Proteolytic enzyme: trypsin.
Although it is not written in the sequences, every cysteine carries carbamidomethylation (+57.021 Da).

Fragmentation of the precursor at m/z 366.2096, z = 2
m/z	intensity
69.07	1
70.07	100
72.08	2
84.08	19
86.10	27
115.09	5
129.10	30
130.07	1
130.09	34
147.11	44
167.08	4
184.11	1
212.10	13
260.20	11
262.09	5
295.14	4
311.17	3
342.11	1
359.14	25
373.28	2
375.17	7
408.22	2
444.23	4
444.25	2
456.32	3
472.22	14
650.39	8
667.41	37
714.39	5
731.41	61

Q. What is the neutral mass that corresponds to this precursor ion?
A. 730.405 Da = 2 × (m/z − 1.00728).

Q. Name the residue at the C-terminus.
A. That is lysine (K).

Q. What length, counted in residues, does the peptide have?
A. Its length is 7 residues.

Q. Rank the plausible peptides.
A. SVGMPLK - 85%; other - 15%

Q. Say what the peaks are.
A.
ion	m/z
P immonium	70.07
parent+	731.41
y1+	147.11
y1-NH3+	130.09
y1-H2O+	129.10
L/I immonium	86.10
K-NH3 immonium	84.08
b5+	472.22
y2+	260.20
b4+	375.17
a5+	444.23
V immonium	72.08

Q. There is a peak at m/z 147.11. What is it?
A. The annotation at m/z 147.11 is y1+, which stands for the last residue (K), charge 1+.

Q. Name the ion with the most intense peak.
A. Assignment for m/z 70.07: P immonium, i.e. the immonium ion of proline.